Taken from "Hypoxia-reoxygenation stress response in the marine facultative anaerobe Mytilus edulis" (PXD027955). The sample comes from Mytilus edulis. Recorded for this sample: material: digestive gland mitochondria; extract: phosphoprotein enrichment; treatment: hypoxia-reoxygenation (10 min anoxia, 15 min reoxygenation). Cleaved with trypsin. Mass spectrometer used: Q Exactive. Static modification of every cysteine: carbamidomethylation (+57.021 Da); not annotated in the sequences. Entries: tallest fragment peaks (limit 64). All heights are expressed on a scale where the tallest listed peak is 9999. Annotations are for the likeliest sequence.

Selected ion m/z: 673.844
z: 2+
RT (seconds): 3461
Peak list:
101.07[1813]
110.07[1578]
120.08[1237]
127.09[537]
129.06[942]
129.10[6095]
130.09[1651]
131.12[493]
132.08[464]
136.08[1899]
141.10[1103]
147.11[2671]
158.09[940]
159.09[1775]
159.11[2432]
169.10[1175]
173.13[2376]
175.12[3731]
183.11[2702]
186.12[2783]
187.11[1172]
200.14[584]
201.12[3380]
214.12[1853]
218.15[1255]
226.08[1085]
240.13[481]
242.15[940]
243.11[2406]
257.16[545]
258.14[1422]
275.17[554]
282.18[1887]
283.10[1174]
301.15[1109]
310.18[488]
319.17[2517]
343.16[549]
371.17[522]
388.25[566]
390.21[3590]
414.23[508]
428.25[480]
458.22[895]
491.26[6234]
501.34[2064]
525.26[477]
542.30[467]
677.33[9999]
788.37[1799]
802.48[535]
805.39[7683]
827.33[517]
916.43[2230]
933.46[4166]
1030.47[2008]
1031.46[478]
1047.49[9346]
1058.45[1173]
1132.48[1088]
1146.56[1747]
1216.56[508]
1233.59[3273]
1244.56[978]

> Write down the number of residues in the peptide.
Peptide length = 12 residues.

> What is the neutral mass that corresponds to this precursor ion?
Neutral mass = 2 × (m/z − 1.00728) = 1345.673 Da.

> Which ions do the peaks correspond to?
101.07	Imm-Q
129.06	AG internal
158.09	y1-NH3
159.09	Imm-W
159.11	SV-CO internal
169.10	SV-H2O internal
173.13	a2
175.12	y1
183.11	b2-H2O
186.12	VN-CO internal
187.11	SV internal
201.12	b2
214.12	VN internal
243.11	NQ internal
282.18	b3-H2O
301.15	SVN internal
319.17	y3
371.17	NQQ internal
390.21	y4
414.23	b4
458.22	y8-H2O²⁺
491.26	y5
525.26	b5-NH3
542.30	b5
677.33	y6
788.37	y7-NH3
805.39	y7
916.43	y8-NH3
933.46	y8
1030.47	y9-NH3
1047.49	y9
1146.56	y10
1216.56	y11-NH3
1233.59	y11

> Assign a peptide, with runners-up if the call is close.
ISVNQQWTAGSR [confident]